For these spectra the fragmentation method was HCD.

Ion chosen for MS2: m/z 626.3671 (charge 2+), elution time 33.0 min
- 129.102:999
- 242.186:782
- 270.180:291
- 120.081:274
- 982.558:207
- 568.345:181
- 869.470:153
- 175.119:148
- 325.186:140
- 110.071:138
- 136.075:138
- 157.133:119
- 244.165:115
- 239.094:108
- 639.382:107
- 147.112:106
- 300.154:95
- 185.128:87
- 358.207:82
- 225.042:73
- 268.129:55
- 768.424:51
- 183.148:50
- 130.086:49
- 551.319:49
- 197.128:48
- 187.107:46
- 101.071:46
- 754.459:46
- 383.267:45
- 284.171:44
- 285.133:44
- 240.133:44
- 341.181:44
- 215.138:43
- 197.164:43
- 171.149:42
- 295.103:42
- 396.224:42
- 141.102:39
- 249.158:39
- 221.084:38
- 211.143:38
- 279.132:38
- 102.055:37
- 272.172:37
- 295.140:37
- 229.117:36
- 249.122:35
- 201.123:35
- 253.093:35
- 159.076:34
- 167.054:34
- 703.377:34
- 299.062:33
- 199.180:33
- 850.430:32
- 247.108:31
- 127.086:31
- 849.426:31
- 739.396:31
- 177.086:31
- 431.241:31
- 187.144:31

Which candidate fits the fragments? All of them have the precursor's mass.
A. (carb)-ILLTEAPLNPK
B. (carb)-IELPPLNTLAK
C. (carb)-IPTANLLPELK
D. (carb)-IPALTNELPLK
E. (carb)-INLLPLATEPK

A
b and y ions that find a matching peak: 10 for A, 1 for B, 1 for C, 2 for D and 2 for E.

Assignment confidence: 0.99
Ion assignments: 102.055 is imm(E), 129.102 is a1, 130.086 is y1-NH3, 147.112 is y1, 183.148 is int PL-CO, 187.144 is int LT-CO, 197.128 is int LT-H2O, 211.143 is int PL, 215.138 is int LT, 242.186 is a2, 244.165 is y2, 270.180 is b2, 325.186 is int PLN, 341.181 is y3-NH3, 358.207 is y3, 383.267 is b3, 396.224 is int APLN, 551.319 is y5-NH3, 568.345 is y5, 639.382 is y6, 768.424 is y7, 869.470 is y8, 982.558 is y9